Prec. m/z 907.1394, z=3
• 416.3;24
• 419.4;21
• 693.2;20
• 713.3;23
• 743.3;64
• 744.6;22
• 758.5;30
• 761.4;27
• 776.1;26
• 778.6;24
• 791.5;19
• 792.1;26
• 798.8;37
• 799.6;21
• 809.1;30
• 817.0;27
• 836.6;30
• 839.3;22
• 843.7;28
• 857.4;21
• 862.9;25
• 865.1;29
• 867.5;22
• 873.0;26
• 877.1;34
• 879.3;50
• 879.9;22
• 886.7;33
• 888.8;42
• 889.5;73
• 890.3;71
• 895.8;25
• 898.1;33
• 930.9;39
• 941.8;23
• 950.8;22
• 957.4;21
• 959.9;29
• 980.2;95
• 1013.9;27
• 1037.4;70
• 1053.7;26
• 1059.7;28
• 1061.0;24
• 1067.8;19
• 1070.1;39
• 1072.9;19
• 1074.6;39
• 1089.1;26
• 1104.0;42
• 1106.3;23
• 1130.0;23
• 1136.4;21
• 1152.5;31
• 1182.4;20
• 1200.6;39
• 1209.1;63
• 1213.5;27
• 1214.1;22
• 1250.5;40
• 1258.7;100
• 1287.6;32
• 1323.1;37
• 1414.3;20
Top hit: DGNIITGMGPGAAM(+15.99)EFALTIVDLLVGK, probability 75% / DGNIITGM(+15.99)GPGAAMEFALTIVDLLVGK, probability 10%
Positional isomers that this scan does not fully resolve.
Measured neutral mass: 2718.396 Da
Explained peaks (top candidate): 416.3: y(4), 743.3: y(7), 873.0: b(18)-H2O(2+), 930.9: y(18)(2+), 957.4: y(9), 959.9: y(19)(2+), 980.2: b(20)-H2O(2+), 1053.7: y(21)(2+) or y(10)-NH3, 1104.0: y(22)(2+), 1152.5: b(23)(2+), 1209.1: b(24)(2+), 1258.7: b(25)(2+), 1287.6: b(26)(2+)

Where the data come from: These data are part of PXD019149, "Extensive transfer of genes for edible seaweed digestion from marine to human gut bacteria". Source organism: Bacteroides thetaiotaomicron. The sample: strain: 3731. Proteins were digested with trypsin. Spectra were acquired by CID fragmentation; the instrument was LTQ Orbitrap Classic. Fragment masses are of low resolution, good to about 0.5 m/z.